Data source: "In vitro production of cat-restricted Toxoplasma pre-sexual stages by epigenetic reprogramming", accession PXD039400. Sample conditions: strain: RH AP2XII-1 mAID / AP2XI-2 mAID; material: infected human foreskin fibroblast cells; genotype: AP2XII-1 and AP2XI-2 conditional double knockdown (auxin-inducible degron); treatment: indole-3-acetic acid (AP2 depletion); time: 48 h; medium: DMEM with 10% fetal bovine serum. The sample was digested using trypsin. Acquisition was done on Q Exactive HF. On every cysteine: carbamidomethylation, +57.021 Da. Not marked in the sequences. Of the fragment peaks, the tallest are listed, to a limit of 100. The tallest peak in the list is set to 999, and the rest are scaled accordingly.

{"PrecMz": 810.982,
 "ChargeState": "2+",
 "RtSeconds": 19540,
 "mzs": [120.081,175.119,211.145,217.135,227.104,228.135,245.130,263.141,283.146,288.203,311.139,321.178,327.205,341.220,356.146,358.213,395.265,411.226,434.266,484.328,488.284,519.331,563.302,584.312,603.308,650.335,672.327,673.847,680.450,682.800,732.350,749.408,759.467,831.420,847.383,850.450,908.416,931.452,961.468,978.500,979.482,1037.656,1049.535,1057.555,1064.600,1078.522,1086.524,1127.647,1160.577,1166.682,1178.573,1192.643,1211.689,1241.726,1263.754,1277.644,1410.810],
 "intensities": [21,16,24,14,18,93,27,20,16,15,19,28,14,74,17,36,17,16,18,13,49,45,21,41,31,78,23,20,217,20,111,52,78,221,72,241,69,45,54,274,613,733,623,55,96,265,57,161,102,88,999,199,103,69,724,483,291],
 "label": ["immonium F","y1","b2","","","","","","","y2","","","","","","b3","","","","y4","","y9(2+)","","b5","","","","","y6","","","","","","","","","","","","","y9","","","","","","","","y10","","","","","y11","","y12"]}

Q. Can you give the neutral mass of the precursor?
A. Neutral mass = 2 × (m/z − 1.00728) = 1619.949 Da.

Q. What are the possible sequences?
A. LPFPEPFLPVPVLR (high)
Probably mixed in: LNLVEAFVEDAELR [z=2] - b2 228.135, b3 341.220, y4 488.284, y5 603.308, y6 732.350, y7 831.420, y8 978.500, y9 1049.535, y10 1178.573, y11 1277.644